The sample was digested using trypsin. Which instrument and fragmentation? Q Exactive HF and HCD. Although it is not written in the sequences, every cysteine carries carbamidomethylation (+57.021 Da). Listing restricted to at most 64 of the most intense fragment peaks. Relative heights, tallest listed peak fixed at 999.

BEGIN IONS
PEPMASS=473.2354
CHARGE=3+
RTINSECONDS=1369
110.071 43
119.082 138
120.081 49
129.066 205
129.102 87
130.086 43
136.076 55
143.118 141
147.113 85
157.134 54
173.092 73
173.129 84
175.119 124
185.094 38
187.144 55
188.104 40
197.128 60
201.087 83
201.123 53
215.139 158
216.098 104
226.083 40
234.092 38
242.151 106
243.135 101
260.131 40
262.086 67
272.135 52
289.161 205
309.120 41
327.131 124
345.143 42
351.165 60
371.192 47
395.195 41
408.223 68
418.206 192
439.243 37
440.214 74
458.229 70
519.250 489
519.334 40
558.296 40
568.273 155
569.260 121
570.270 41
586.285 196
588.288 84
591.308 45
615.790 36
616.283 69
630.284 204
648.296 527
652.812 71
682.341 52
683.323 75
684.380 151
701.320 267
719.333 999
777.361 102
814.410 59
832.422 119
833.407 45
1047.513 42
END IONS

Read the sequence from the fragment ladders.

The neutral mass is 1416.684 Da for the 3+ precursor at m/z 473.2354.

The y ladder begins at 19.018 (water plus a proton) and is read from the C-terminus:
y1 175.119: +156.101 = R
y2 289.161: +114.042 = N
y3 418.206: +129.045 = E
y4 519.250: +101.044 = T
y5 648.296: +129.046 = E
y6 719.333: +71.037 = A
y7 832.422: +113.089 = L/I
y9 1047.513: +215.091 = maybe N + T, or Q + S; order not shown
Last y ion to MH+: 370.18 = a stretch of undetermined residues

b series, reading in from the N-terminus, initial value a proton (1.007):
b ion 129.066: +128.059 = maybe Q, or A + G; order not shown
b ion 242.151: +113.085 = L/I
b ion 371.192: +129.041 = E
b ion 586.285: +215.093 = maybe N + T, or Q + S; order not shown

That gives (128.059 Da)LE(215.093 Da)LAETENR; these steps do not settle the rest. Leu and Ile weigh the same, so both are written L.

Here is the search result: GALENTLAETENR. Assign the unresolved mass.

128.059 Da is GA, whose residues add up to 128.059.
215.093 Da is NT, whose residues add up to 215.091.
Its calculated mass is 1416.684 Da, and the precursor gives 1416.684.

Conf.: 0.99
Matched peaks: 175.119 is y1 | 289.161 is y2 | 418.206 is y3 | 519.250 is y4 | 260.131 is y4^2 | 648.296 is y5 | 719.333 is y6 | 832.422 is y7 | 1047.513 is y9 | 129.066 is b2 | 242.151 is b3 | 371.192 is b4 | 586.285 is b6 | 272.135 is y2-17 | 630.284 is y5-18 | 701.320 is y6-18 | 351.165 is y6-18^2 | 814.410 is y7-18 | 458.229 is y8-18^2 | 568.273 is b6-18 | 569.260 is b6-17 | 682.341 is b7-17 | 173.092 is internal AE-28 | 187.144 is internal TL-28 | 188.104 is internal NT-28 | 197.128 is internal TL-18 | 201.087 is internal AE | 215.139 is internal TL | 216.098 is internal NT | 243.135 is internal LE | 327.131 is internal ENT-18 | 345.143 is internal ENT